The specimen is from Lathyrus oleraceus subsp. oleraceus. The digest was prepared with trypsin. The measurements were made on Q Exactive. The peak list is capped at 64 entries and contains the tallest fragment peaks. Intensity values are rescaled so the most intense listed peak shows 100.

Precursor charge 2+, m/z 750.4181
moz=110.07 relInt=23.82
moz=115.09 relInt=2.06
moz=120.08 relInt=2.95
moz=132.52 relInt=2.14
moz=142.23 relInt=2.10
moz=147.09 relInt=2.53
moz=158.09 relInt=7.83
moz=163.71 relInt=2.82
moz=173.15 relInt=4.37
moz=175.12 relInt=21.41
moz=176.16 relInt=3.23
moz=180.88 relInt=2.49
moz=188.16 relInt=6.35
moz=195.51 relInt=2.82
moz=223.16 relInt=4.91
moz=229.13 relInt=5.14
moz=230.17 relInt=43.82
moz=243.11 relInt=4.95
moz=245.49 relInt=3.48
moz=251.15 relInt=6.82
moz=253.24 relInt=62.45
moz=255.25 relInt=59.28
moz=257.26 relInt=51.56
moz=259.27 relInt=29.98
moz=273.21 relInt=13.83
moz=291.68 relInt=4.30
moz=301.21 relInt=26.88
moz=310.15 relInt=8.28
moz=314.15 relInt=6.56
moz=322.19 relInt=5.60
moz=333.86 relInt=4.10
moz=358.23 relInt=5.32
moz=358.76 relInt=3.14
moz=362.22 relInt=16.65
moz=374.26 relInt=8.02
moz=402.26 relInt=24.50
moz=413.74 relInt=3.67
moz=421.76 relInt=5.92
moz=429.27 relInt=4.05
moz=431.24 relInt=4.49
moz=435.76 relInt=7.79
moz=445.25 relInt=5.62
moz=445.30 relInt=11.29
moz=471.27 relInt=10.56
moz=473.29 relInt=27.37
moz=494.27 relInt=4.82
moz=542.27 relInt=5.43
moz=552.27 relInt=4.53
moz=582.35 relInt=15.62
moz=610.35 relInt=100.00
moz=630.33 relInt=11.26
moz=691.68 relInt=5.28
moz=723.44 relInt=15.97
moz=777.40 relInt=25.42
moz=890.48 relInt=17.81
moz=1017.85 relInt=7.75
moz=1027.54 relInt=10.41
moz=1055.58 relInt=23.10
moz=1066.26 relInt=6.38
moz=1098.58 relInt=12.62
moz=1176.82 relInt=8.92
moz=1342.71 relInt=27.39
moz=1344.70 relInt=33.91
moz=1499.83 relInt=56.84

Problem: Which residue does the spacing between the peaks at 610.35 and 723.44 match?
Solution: That is a gap of 113.09, so it matches leucine or isoleucine (L/I) (residue mass 113.08).

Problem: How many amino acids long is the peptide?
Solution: 12 residues long.

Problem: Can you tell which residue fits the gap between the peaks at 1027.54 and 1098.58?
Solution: A gap of 71.04 fits alanine (A), residue mass 71.04.

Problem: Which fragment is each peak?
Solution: 175.12 y(1)+ +R | 445.25 y(4)+ +QAA | 630.33 y(6)+ +AN | 777.40 y(7)+ +F | 890.48 y(8)+ +L | 1027.54 y(9)+ +H | 1098.58 y(10)+ +A | 301.21 b(1)+ +[TMT6plex]-A | 402.26 b(2)+ +T | 473.29 b(3)+ +A | 610.35 b(4)+ +H | 723.44 b(5)+ +L | 435.76 b(6)++ +F | 471.27 b(7)++ +A | 1055.58 b(8)+ +N | 158.09 y(1)-NH3+ | 229.13 y(2)-NH3+ | 542.27 y(5)-NH3+ | 273.21 a(1)+ | 374.26 a(2)+ | 445.30 a(3)+ | 582.35 a(4)+ | 1499.83 prec+ | 223.16 HL-CO internal | 243.11 NQ internal | 251.15 HL internal | 310.15 TAH internal | 314.15 ANQ internal | 322.19 AHL internal | 110.07 H immonium | 120.08 F immonium | 230.17 tag ion

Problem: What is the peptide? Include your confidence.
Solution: [TMT6plex]-ATAHLFANQAAR, 0.99

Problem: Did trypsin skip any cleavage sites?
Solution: None present.